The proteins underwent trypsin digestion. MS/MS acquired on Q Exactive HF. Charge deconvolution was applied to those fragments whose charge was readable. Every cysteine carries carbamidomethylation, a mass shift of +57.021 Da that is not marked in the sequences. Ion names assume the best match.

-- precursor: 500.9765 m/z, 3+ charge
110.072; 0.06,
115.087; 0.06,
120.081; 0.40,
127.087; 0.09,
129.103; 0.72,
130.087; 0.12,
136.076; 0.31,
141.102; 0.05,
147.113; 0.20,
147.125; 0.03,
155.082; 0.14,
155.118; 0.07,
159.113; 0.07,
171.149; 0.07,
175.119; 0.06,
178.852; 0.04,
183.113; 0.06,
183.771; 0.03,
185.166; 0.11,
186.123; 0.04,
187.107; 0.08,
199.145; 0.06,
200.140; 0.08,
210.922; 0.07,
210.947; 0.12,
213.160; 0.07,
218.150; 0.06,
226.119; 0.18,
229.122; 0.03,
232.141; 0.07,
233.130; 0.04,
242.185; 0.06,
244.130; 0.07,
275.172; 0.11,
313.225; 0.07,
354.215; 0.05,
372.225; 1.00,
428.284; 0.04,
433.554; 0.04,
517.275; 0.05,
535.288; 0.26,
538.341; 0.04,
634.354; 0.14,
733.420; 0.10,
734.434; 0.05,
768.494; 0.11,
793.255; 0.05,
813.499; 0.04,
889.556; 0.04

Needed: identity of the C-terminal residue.
K = lysine.

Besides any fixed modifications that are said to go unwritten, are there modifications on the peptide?
Modifications to report: none.

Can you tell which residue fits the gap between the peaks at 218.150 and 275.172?
Measured gap 57.022 versus residue mass 57.021: a match to glycine (G).

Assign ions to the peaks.
ion	m/z
y1 +K	147.113
y2 +A	218.150
y3 +G	275.172
y4 +P	372.225
y5 +Y	535.288
y6 +V	634.354
y7 +V	733.420
b2 +KA	200.140
b3 +L	313.225
b7	768.494
y1-H2O	129.103
y1-NH3	130.087
y4-H2O	354.215
b2-NH3	183.113
b5-H2O	538.341
internal-PG-CO	127.087
internal-PG	155.082
internal-VV-CO	171.149
internal-VL-CO	185.166
internal-VV	199.145
internal-VL	213.160
internal-PGA	226.119
internal-LK	242.185
internal-KD	244.130
imm(Y)	136.076

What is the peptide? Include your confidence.
- KALKDVLVVYPGAK [very strong]

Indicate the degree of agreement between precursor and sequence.
With a calculated m/z of 500.9765, the error comes to +0.1 ppm.

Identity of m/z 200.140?
m/z 200.140: b2, the first 2 residues (KA), charge 1+.

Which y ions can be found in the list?
y1, y2, y3, y4, y5, y6 and y7.